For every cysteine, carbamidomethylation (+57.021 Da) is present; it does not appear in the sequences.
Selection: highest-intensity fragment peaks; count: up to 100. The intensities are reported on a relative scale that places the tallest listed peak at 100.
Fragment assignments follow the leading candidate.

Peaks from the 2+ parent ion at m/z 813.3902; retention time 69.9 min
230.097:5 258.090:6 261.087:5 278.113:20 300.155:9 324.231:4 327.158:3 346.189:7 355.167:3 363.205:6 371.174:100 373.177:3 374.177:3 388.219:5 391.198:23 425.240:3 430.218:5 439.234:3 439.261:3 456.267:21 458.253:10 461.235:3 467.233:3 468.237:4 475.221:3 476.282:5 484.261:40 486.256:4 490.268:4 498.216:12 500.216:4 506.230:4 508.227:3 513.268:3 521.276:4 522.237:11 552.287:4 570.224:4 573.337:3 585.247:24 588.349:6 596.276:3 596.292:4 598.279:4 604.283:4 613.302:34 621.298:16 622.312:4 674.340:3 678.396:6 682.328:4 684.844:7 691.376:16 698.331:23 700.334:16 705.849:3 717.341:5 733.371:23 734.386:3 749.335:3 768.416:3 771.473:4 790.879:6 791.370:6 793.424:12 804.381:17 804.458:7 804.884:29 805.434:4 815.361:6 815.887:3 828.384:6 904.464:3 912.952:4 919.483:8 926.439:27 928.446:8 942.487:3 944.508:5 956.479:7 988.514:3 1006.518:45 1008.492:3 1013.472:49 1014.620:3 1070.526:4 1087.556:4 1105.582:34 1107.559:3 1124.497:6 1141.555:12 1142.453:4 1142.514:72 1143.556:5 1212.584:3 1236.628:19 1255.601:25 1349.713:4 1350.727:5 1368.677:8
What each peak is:
ion	m/z
y3	498.22
y4	585.25
y5	698.33
y7	926.44
y8	1013.47
y9	1142.51
y10	1255.60
y11	1368.68
y11^2	684.84
y12^2	733.37
b2	258.09
b3	371.17
b4	484.26
b5	613.30
b6	700.33
b8	928.45
y9-H2O	1124.50
b6-H2O	682.33
a2	230.10
a4	456.27
parent-H2O^2	804.38
parent-H2O^2 13C	804.88
Match: CPLIESLDLSYCR
Certainty: very strong
Other candidates: none in contention
Modified residues: only the fixed ones | Explained intensity: 53% | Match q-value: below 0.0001 | Residues whose order the peaks leave open: L7-D8, Y11-R13
Apparently also in the isolation window: AVELAANYDGAVYIR (2+), giving b3 300.16, y6 678.40, y7 793.42, y8 956.48, y9 1070.53

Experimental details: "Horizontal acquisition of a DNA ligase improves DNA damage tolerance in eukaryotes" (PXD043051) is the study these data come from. Taxon: Adineta vaga. Experimental condition: material: whole animal soluble protein extract. Peptides were produced with trypsin as the protease. Spectra from timsTOF Pro.